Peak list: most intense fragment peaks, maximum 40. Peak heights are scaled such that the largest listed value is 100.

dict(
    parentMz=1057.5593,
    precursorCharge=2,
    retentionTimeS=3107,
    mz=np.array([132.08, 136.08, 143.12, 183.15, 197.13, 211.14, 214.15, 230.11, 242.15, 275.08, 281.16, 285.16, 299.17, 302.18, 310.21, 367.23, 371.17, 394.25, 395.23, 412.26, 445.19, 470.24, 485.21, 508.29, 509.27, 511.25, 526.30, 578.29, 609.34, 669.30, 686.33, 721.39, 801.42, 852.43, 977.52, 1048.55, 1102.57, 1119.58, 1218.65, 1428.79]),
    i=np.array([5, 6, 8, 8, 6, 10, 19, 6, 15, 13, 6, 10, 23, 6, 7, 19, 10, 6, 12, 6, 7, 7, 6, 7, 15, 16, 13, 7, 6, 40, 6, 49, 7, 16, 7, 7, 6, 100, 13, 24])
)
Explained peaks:
ion	m/z
y4	511.25
y6 +PI	721.39
y7 +M	852.43
y10 +PGI	1119.58
y11 +V	1218.65
y13 +PI	1428.79
b2 +QI	242.15
b3 +G	299.17
b5 +IN	526.30
b6 +C[+57.0215]	686.33
y10-17	1102.57
b3-18	281.16
b4-18	394.25
b4-17	395.23
b5-18	508.29
b5-17	509.27
b6-17	669.30
b9-18	977.52
a2	214.15
precursor-18^2	1048.55
PI-28 internal	183.15
VP internal	197.13
PI internal	211.14
NC[+57.0215] internal	275.08
GIN internal	285.16
PIV internal	310.21
IVPG internal	367.23
C[+57.0215]PI internal	371.17
GINC[+57.0215] internal	445.19
C[+57.0215]PIV internal	470.24
INC[+57.0215]P internal	485.21
PGIMPI internal	609.34
imm. Y	136.08
Rank 1: QIGINC[+57.0215]PIVPGIMPISNYK [0.99]
Mods: carbamidomethylation on C6 | Chemical formula: C95H156N24O26S2 | Theoretical neutral mass: 2113.1064 Da | Precursor mass error: -1.1 ppm | Bonds covered: 9 of 18 | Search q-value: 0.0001 | Observed mass: 2113.104 Da | Stretches of unproven order: Q1-I2, I4-N5, P7-I8, P10-I12, P14-I15, S16-K19

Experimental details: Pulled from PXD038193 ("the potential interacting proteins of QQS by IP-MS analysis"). Organism: Arabidopsis thaliana. Sample conditions: material: anthers; time: flower stage 12-15; genotype: wild type; extract: anti-FLAG immunoprecipitation. The proteins underwent trypsin digestion. Setup: LTQ, HCD.